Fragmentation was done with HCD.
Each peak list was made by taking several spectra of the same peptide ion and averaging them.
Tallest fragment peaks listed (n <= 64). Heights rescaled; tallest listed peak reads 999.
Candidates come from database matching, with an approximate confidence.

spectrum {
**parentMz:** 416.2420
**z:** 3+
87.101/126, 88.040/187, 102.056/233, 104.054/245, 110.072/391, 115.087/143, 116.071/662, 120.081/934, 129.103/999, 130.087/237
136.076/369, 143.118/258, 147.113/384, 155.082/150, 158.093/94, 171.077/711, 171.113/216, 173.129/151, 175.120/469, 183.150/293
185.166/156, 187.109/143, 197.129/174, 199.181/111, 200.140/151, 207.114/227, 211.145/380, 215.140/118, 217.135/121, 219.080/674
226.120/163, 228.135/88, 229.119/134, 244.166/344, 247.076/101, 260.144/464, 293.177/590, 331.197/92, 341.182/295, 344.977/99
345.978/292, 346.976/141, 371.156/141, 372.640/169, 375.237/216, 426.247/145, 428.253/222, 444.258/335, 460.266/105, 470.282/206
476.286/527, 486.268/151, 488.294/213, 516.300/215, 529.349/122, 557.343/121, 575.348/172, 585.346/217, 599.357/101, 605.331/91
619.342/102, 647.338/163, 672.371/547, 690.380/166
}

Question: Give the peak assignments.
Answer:
175.120,y1 +R
375.237,y3 +SI
476.286,y4 +T
575.348,y5 +V
690.380,y6 +D
444.258,b4
557.343,b5 +I
672.371,b6 +D
158.093,y1-NH3
426.247,b4-H2O
529.349,a5
88.040,immonium D

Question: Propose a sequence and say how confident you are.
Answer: RSISIDVTSIR (99%)